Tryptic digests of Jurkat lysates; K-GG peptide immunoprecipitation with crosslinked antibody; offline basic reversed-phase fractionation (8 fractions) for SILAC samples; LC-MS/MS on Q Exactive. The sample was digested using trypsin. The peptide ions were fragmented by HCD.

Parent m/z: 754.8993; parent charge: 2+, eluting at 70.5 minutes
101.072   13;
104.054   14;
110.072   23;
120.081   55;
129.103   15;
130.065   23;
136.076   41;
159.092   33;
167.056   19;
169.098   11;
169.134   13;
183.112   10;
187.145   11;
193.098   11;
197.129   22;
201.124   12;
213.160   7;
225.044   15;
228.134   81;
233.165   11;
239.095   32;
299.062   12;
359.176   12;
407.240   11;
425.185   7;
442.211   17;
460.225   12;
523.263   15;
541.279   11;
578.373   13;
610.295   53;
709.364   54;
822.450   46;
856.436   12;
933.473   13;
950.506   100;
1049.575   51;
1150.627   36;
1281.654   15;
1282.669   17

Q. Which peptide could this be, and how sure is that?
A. LNMTVQLVSNFSR, 0.99

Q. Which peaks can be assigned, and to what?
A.
* 523.263 = y4
* 610.295 = y5
* 709.364 = y6
* 822.450 = y7
* 950.506 = y8
* 1049.575 = y9
* 1150.627 = y10
* 1281.654 = y11
* 228.134 = b2
* 359.176 = b3
* 460.225 = b4
* 933.473 = y8-NH3
* 442.211 = b4-H2O
* 541.279 = b5-H2O
* 183.112 = TV-H2O internal
* 201.124 = TV internal
* 213.160 = LV internal
* 101.072 = imm. Q
* 104.054 = imm. M
* 120.081 = imm. F

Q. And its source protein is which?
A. Protein THEMIS (THEMIS, Q8N1K5), residues 509 to 521.

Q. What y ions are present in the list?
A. y4, y5, y6, y7, y8, y9, y10 and y11.